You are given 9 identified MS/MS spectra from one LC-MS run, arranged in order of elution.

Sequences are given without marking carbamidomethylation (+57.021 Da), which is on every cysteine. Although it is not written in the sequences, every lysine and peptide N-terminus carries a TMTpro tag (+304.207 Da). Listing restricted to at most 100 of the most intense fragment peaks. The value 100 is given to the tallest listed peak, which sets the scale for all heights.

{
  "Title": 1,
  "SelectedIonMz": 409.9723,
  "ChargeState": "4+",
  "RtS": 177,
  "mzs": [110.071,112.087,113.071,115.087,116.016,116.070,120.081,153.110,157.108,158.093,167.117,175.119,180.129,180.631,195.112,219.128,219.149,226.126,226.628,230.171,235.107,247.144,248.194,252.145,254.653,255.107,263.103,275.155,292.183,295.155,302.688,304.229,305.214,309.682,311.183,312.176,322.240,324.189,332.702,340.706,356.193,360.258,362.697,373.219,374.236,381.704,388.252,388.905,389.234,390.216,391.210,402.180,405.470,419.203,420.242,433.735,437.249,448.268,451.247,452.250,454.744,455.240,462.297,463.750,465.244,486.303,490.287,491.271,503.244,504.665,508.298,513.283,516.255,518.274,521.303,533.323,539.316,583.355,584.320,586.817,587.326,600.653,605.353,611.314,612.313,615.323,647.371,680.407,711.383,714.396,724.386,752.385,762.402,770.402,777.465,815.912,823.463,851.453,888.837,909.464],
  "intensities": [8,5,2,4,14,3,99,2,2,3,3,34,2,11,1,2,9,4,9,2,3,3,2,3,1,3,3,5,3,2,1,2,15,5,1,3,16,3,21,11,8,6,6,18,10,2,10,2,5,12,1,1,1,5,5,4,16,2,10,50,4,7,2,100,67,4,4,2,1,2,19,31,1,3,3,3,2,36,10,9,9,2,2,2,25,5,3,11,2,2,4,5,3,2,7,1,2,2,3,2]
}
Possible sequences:
* CFVFDRPVHR: 99%
Precursor mass error: -1.7 ppm
Protein's organism: Homo sapiens
Neutral mass: 1635.860 Da
Peak labels: 463.750 y7++; 120.081 immonium F; 465.244 b1; 175.119 y1; 513.283 y8++; 612.313 b2; 332.702 y5++; 508.298 y4; 437.249 a1; 305.214 whole tag; 390.216 y6++; 584.320 a2; 219.149 int FV-CO; 586.817 y9++; 110.071 immonium H; 455.240 y7-NH3++; 112.087 immonium R-NH3; 419.203 int FDR; 490.287 y4-H2O; 454.744 y7-H2O++; 762.402 y6-NH3; 247.144 int FV; 158.093 y1-NH3; 518.274 int VFDR; 324.189 y5-NH3++; 235.107 int FD-CO; 647.371 y5-NH3; 312.176 y2; 263.103 int FD; 491.271 y4-NH3; 157.108 y1-H2O; 711.383 b3; 909.464 y7-NH3; 381.704 y6-NH3++; 516.255 int FDRP; 254.653 y4++; 405.470 p-H2O++++
Likely interfering peptide: M[Oxidation]PPPLPTR (3+, m/z 410.24): 373.219 y3; 486.303 y4; 583.355 y5; 680.407 y6; 777.465 y7

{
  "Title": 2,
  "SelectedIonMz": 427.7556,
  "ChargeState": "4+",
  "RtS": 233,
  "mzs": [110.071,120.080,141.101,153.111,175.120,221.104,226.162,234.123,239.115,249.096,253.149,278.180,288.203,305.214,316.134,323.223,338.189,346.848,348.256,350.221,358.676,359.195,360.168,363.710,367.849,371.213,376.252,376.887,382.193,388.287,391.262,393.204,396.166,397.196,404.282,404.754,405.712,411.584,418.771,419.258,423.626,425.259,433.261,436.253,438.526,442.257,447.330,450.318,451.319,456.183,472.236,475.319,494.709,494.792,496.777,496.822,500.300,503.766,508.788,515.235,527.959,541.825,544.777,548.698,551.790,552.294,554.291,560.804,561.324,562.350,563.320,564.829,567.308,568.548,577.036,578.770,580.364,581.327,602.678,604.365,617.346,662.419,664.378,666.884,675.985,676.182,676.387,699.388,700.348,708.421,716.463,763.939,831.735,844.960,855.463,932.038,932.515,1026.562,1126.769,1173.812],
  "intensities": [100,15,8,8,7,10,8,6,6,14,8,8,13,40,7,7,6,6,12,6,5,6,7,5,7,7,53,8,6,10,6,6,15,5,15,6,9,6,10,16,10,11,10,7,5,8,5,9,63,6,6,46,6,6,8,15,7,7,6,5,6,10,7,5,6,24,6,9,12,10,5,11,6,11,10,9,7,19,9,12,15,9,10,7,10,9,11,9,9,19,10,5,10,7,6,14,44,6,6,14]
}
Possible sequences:
* AVIQHFQEK: 99%
Precursor mass error: -1.9 ppm
Protein's organism: Homo sapiens
Neutral mass: 1706.993 Da
Peak labels: 110.071 immonium H; 451.319 y1; 376.252 b1; 475.319 b2; 305.214 whole tag; 552.294 y6-NH3++; 708.421 y3; 617.346 y7++; 120.080 immonium F; 348.256 a1; 564.829 b7++; 562.350 y2-H2O; 716.463 b4; 560.804 y6++; 496.777 y5++; 226.162 y1++; 666.884 y8++; 580.364 y2

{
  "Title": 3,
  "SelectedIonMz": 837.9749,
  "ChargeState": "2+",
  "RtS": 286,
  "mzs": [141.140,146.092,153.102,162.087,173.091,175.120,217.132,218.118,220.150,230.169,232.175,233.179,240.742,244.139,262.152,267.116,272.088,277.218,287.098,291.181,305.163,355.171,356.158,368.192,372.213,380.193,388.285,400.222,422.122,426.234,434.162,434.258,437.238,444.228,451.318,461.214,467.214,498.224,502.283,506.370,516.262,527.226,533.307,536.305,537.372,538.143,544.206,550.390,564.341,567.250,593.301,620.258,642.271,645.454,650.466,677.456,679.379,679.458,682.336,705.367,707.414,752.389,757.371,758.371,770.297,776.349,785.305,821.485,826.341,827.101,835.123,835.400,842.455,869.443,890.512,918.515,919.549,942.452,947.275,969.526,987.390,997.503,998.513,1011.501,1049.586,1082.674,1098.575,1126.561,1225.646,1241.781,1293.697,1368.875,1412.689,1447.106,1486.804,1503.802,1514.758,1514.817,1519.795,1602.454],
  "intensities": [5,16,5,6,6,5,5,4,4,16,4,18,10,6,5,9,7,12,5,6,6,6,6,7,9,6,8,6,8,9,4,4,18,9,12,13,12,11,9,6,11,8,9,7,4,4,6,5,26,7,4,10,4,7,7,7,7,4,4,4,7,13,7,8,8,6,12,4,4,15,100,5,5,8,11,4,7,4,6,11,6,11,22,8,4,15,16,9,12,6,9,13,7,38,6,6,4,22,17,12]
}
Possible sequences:
* QCYLQQVK: 90%
Precursor mass error: -4.0 ppm
Protein's organism: Homo sapiens
Neutral mass: 1673.935 Da
Peak labels: 451.318 y1; 1225.646 y7-NH3; 997.503 b5; 533.307 y6-NH3++; 869.443 b4; 550.390 y2; 593.301 b2

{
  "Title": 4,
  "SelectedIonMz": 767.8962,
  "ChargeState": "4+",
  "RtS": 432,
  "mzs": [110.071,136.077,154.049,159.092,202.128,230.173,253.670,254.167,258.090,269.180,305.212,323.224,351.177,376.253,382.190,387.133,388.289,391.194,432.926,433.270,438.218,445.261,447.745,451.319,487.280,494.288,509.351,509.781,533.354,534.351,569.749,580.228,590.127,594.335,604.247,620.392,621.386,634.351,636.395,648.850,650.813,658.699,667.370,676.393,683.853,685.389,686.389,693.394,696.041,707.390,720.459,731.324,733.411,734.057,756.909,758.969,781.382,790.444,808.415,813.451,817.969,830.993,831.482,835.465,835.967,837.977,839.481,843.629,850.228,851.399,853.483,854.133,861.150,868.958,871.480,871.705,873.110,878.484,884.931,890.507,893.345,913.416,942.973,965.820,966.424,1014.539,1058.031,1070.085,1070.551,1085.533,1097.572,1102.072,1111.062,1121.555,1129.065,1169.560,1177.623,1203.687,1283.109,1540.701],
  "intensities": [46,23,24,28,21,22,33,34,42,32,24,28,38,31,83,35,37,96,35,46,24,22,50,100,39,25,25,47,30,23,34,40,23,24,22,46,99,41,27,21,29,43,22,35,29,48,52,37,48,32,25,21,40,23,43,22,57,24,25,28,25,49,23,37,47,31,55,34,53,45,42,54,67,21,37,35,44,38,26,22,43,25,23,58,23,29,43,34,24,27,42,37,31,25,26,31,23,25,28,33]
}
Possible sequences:
* AGSNM[Oxidation]LLIGVHGPTTPCEEVSM[Oxidation]K: 90%
Precursor mass error: -2.6 ppm
Protein's organism: Homo sapiens
Neutral mass: 3067.556 Da
Peak labels: 451.319 y1; 621.386 y3-CH4SO; 781.382 b5; 685.389 y3; 110.071 immonium H; 433.270 b2; 634.351 b4; 707.390 b11++; 376.253 b1; 720.459 y4-CH4SO; 305.212 whole tag; 667.370 y3-H2O

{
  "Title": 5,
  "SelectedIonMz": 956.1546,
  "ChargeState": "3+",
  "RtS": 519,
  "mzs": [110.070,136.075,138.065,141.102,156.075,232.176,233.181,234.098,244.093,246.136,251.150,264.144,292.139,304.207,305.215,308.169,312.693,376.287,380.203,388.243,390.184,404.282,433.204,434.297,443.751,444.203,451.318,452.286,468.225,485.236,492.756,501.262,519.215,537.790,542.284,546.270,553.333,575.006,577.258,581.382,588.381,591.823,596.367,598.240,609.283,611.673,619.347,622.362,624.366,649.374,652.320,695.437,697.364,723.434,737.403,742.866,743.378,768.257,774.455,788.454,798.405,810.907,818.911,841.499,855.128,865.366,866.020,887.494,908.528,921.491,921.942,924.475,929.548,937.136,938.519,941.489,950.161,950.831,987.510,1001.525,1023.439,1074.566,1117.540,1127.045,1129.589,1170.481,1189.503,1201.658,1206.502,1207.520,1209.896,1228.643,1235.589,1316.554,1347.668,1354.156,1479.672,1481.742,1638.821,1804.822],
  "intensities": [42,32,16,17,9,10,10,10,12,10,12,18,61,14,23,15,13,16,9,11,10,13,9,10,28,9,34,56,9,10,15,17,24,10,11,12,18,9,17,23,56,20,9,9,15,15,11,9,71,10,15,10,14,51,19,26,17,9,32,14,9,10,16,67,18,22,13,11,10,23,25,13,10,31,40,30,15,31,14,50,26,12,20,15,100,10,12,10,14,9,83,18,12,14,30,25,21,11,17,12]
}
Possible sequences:
* FTAVYDAGVPGHLCDGQWHK: 99%
Precursor mass error: -3.4 ppm
Protein's organism: Homo sapiens
Neutral mass: 2865.442 Da
Peak labels: 1129.589 b8; 624.366 b3; 292.139 int PGH; 588.381 y2; 452.286 b1; 723.434 b4; 1001.525 b6; 110.070 immonium H; 451.318 y1; 136.075 immonium Y; 774.455 y3; 1347.668 y8; 742.866 y9++; 305.215 whole tag; 1228.643 b9; 553.333 b2; 1638.821 y11; 950.161 p-H2O+++; 308.169 int GHL; 609.283 y7-NH3++; 924.475 y14-H2O++; 1074.566 y6; 244.093 int DAG; 810.907 y11-H2O++; 537.790 y6++; 695.437 a4; 434.297 y1-NH3; 596.367 a3

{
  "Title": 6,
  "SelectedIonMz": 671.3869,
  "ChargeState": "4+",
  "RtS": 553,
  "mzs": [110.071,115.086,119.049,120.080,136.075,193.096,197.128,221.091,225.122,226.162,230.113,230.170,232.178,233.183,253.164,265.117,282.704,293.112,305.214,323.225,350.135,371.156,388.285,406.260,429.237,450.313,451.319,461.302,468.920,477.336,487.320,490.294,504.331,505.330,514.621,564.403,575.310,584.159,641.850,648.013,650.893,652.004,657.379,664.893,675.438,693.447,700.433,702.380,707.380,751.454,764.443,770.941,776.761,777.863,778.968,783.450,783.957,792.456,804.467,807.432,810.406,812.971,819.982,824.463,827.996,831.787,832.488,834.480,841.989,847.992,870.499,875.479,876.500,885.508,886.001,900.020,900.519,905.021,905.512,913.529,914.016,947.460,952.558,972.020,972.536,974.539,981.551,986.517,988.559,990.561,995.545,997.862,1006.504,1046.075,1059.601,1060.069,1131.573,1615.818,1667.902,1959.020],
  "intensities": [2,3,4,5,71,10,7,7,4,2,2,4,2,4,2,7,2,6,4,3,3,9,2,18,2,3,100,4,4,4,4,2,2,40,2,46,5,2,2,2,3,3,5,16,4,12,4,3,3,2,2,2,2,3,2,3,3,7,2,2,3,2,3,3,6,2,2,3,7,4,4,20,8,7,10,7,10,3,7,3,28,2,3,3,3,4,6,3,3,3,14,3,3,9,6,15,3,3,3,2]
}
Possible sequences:
* TVPTGDLALRPGTVSGYEIK: 99%
Precursor mass error: -2.4 ppm
Protein's organism: Homo sapiens
Neutral mass: 2681.518 Da
Peak labels: 451.319 y1; 136.075 immonium Y; 564.403 y2; 505.330 b2; 914.016 b16++; 875.479 b6; 406.260 b1; 664.893 b10++; 1060.069 b18++; 995.545 b17++; 693.447 y3; 193.096 int GY-CO; 371.156 int PTGD; 876.500 b15-H2O++; 885.508 b15++; 197.128 int VP; 905.512 b16-NH3++; 792.456 b13++; 265.117 int YE-CO; 221.091 int GY; 841.989 b14++; 981.551 y16-H2O++; 293.112 int YE; 1059.601 b8; 847.992 y13++; 305.214 whole tag; 487.320 b2-H2O; 675.438 y3-H2O; 477.336 a2; 350.135 int GYE; 783.957 b13-H2O++ isotope; 913.529 y5; 988.559 b7; 905.021 b16-H2O++; 783.450 b13-H2O++; 990.561 y16++; 226.162 y1++; 282.704 y2++

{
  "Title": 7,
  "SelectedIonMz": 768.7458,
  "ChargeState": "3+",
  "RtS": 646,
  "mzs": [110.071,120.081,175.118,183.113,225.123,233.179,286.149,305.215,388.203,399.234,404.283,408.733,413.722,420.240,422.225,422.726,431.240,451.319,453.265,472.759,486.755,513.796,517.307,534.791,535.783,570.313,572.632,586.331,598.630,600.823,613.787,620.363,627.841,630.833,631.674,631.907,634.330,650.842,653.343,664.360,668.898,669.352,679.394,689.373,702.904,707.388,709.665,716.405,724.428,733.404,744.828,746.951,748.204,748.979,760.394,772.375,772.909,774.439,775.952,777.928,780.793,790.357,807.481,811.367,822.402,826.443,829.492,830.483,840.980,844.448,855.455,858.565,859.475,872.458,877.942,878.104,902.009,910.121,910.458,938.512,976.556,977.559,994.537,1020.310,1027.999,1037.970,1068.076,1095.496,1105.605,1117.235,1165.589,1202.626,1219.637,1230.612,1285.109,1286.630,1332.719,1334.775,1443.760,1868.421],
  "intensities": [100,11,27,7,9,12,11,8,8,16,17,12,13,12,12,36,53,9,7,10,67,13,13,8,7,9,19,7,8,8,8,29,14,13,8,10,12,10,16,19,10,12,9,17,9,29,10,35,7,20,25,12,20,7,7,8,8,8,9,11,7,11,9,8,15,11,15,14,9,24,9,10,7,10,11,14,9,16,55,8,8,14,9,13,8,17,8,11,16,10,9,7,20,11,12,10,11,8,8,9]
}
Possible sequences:
* DLSSHQLNEFLAQTLQR: 99%
Precursor mass error: -1.7 ppm
Protein's organism: Homo sapiens
Neutral mass: 2303.216 Da
Peak labels: 110.071 immonium H; 486.755 b6++; 422.726 b5++; 716.405 y6; 707.388 b4; 620.363 b3; 175.118 y1; 844.448 b5; 1219.637 y10; 689.373 b4-H2O; 399.234 y3-NH3; 1105.605 y9; 829.492 y7; 413.722 b5-H2O++; 517.307 y4; 420.240 b1; 826.443 b5-H2O; 1332.719 y11; 286.149 y2-NH3; 877.942 y15-NH3++; 120.081 immonium F; 679.394 a4; 976.556 y8; 1443.760 y12-NH3; 534.791 b7-NH3++; 305.215 whole tag; 1202.626 y10-NH3

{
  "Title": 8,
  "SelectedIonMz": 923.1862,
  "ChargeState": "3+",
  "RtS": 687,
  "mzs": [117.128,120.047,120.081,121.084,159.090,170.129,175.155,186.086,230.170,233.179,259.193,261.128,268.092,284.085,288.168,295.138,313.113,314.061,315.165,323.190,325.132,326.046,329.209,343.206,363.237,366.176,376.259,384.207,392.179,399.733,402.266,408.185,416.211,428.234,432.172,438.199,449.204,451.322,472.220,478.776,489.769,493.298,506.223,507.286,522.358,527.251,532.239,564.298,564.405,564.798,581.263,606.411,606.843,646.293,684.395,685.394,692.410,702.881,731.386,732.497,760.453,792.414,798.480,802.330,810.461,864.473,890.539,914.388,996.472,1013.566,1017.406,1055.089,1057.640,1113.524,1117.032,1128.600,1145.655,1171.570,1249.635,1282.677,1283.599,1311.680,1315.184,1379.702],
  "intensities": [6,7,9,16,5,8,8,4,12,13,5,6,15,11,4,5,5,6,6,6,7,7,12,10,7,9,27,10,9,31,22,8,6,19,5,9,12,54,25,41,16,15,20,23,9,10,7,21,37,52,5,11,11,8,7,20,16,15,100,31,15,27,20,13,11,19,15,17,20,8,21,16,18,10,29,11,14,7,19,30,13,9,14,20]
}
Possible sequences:
* VGSHITGGDIYGIVSENSLIK: 90%
Precursor mass error: -1.6 ppm
Protein's organism: Homo sapiens
Neutral mass: 2766.537 Da
Peak labels: 731.386 b12++; 451.322 y1; 564.798 b9++; 478.776 b7++; 564.405 y2; 507.286 b8++; 685.394 b4; 798.480 b5; 702.881 b11++; 449.204 int GDIY; 1128.600 b9; 343.206 b4++; 392.179 int DIY; 1013.566 b8; 315.165 int NSL

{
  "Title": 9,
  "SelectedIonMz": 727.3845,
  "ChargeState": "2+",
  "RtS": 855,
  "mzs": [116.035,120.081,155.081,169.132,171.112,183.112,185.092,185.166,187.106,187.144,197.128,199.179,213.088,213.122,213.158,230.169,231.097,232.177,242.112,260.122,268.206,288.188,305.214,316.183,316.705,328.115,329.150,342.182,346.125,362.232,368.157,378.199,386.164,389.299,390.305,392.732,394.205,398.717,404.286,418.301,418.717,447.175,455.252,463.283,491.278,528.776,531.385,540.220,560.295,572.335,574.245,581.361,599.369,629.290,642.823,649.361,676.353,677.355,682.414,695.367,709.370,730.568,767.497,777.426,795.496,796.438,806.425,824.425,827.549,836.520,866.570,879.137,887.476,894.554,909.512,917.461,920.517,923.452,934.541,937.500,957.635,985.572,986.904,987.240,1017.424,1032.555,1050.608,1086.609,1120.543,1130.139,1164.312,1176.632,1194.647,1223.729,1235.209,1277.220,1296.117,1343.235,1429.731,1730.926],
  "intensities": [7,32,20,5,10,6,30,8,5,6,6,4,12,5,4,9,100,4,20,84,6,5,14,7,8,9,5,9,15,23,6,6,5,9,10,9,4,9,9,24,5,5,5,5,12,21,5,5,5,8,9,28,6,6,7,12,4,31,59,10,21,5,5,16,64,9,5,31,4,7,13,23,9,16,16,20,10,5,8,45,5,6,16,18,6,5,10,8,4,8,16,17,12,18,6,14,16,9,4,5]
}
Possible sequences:
* GEWFLLGSPGS: 99%
Precursor mass error: -2.0 ppm
Protein's organism: Homo sapiens
Neutral mass: 1452.754 Da
Peak labels: 260.122 y3; 937.500 b5; 120.081 immonium F; 824.425 b4; 677.355 b3; 362.232 b1; 242.112 y3-H2O; 1176.632 b8-H2O; 909.512 a5; 777.426 y8; 305.214 whole tag; 491.278 b2; 649.361 a3; 1194.647 b8; 1050.608 b6; 329.150 y4-H2O; 806.425 b4-H2O; 386.164 y5-H2O; 463.283 a2

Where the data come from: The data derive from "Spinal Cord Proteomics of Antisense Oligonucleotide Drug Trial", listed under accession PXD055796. The sample was obtained from Homo sapiens. Conditions of this sample: run type: fraction series; material: spinal cord tissue; extract: high-pH reversed-phase peptide fraction; fraction: 05. Proteins were digested with trypsin. Fragmentation by HCD; spectra measured on Orbitrap Astral.